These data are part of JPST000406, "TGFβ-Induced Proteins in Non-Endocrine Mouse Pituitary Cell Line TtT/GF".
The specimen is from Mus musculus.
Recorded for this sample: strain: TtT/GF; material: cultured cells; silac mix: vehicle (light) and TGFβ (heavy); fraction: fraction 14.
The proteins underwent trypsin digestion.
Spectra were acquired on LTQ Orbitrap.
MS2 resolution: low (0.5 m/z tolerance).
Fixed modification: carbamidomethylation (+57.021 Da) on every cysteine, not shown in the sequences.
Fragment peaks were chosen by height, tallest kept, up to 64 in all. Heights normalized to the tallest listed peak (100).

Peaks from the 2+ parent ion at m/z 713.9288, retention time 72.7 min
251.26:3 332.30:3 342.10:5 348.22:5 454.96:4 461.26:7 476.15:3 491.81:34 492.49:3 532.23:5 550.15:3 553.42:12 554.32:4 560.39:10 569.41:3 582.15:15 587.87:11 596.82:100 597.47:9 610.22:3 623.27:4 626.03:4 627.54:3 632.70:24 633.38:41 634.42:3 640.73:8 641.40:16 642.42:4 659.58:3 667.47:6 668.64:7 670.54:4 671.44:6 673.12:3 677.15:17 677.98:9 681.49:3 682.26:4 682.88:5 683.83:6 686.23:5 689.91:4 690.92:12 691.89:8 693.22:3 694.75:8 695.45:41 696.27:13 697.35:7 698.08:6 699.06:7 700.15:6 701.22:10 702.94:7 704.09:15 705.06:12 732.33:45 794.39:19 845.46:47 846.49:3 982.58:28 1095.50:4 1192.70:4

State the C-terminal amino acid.
R, that is, arginine.

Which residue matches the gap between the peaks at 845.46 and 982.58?
The two peaks differ by 137.12; this matches histidine (H), residue mass 137.06.

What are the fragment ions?
y5 633.38; y6 732.33; y7 845.46; y8 982.58; y8++ 491.81; y10 1192.70; y10++ 596.82; y11++ 632.70; b5 582.15; b6 695.45; b7 794.39; y10-H2O++ 587.87; y5 iso1 634.42; b6 iso1 696.27; y7 iso1 846.49

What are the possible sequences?
YAPLHLVPLIER[Label:13C(6)]
Confidence: 99%

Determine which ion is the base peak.
Assignment for m/z 596.82: y10++, i.e. the last 10 residues (PLHLVPLIER), charge 2+.

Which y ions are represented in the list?
y5, y6, y7, y8, y10 and y11.

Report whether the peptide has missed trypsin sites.
Missed cleavages: none.